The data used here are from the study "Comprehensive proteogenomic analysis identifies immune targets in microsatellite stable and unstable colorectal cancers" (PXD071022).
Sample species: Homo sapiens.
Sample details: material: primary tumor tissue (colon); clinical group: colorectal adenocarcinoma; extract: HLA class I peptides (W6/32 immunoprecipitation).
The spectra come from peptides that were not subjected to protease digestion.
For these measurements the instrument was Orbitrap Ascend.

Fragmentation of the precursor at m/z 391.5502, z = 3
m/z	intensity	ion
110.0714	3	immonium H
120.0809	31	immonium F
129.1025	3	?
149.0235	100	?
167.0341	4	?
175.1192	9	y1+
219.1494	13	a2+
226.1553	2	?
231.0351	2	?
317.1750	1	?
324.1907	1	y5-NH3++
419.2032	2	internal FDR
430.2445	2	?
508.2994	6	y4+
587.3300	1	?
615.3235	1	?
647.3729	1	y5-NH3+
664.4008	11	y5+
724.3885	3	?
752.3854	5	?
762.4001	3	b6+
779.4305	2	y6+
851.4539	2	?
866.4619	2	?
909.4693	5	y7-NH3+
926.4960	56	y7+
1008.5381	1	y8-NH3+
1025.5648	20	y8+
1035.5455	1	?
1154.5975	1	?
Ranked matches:
  FVFDRPVHR [confident, 99%]
Modified residues: none
Formula: C55H81N17O12
Calculated mass: 1171.6251 Da
Error: +3.2 ppm
Protein: Guanylate-binding protein 1 (GBP1, P32455)
Protein positions: 236-244
Protein's organism: Homo sapiens